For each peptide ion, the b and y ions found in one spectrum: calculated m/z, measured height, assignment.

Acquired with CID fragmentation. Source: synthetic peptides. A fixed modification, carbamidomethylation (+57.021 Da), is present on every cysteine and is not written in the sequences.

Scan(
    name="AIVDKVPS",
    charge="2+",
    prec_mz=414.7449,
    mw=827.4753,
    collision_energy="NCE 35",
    peaks=[(185.1284, 380, "b2"), (203.1026, 170, "y2"), (284.1969, 90, "b3"), (302.1711, 20, "y3"), (322.6843, 130, "y6++"), (362.2236, 50, "b7++"), (379.2263, 20, "y7++"), (399.2238, 20, "b4"), (430.2660, 20, "y4"), (527.3188, 40, "b5"), (545.2930, 250, "y5"), (626.3872, 230, "b6"), (644.3614, 1000, "y6")]
)

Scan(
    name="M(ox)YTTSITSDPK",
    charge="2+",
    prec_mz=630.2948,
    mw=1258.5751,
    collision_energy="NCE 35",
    peaks=[(244.1656, 700, "y2"), (274.1397, 20, "y5++"), (311.1060, 600, "b2"), (359.1925, 140, "y3"), (374.1978, 10, "y7++"), (412.1537, 270, "b3"), (424.7216, 30, "y8++"), (446.2245, 200, "y4"), (475.2455, 20, "y9++"), (513.2014, 230, "b4"), (547.2722, 680, "y5"), (600.2334, 200, "b5"), (660.3563, 300, "y6"), (713.3174, 180, "b6"), (747.3883, 330, "y7"), (814.3651, 90, "b7"), (848.4360, 640, "y8"), (901.3972, 100, "b8"), (949.4836, 1000, "y9"), (1016.4241, 800, "b9"), (1112.5470, 70, "y10"), (1113.4769, 40, "b10")]
)

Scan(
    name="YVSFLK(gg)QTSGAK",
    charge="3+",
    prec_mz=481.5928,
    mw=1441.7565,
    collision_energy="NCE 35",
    peaks=[(263.1390, 180, "b2"), (275.1714, 20, "y3"), (350.1711, 20, "b3"), (362.2034, 40, "y4"), (417.2274, 130, "y7++"), (426.7343, 30, "b6++"), (463.2511, 220, "y5"), (473.7694, 70, "y8++"), (547.3036, 60, "y9++"), (584.8035, 20, "b9++"), (591.3097, 1000, "y6"), (610.3235, 30, "b5"), (613.3142, 10, "b10++"), (640.3539, 60, "y11++"), (648.8328, 20, "b11++"), (833.4476, 10, "y7")]
)

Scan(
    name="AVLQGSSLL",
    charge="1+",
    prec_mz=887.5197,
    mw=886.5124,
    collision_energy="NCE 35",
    peaks=[(284.1969, 10, "b3"), (412.2554, 62, "b4"), (469.2769, 62, "b5"), (476.2715, 31, "y5"), (556.3090, 113, "b6"), (604.3301, 299, "y6"), (643.3409, 206, "b7"), (717.4141, 381, "y7"), (756.4250, 1000, "b8"), (816.4825, 10, "y8")]
)